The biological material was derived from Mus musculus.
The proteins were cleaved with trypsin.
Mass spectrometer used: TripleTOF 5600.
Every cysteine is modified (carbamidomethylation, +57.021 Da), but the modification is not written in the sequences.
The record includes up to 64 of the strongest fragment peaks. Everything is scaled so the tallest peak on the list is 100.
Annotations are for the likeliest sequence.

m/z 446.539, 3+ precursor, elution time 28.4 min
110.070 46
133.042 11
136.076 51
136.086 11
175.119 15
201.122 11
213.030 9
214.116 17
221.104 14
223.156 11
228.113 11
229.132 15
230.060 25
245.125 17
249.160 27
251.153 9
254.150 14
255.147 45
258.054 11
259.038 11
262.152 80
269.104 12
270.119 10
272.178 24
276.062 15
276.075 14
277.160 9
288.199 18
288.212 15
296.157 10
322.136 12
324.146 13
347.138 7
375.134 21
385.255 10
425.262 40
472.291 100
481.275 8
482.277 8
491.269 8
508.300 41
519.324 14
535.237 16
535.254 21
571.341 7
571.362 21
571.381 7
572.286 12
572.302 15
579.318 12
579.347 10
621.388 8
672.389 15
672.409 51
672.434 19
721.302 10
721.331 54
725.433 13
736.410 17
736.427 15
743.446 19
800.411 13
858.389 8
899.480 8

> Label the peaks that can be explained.
175.119 = y1 +R, 288.199 = y2 +L, 425.262 = y3 +H, 572.302 = y4 +M[Oxidation], 800.411 = y6 +DI, 276.062 = b2 +CD, 375.134 = b3 +V, 508.300 = y4-CH4SO, 621.388 = y5-CH4SO, 736.410 = y6-CH4SO, 258.054 = b2-H2O, 133.042 = a1, 347.138 = a3, 110.070 = immonium H, 136.076 = immonium Y

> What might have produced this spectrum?
1. CDVYDIM[Oxidation]HLR 99%

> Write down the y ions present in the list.
y1, y2, y3, y4 and y6.

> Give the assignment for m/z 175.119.
The signal at m/z 175.119 is annotated y1: the last residue (R), charge 1+.

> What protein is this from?
NADH dehydrogenase [ubiquinone] 1 alpha subcomplex subunit 9, mitochondrial (Ndufa9, Q9DC69), residues 86 to 95.

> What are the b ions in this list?
b2 and b3.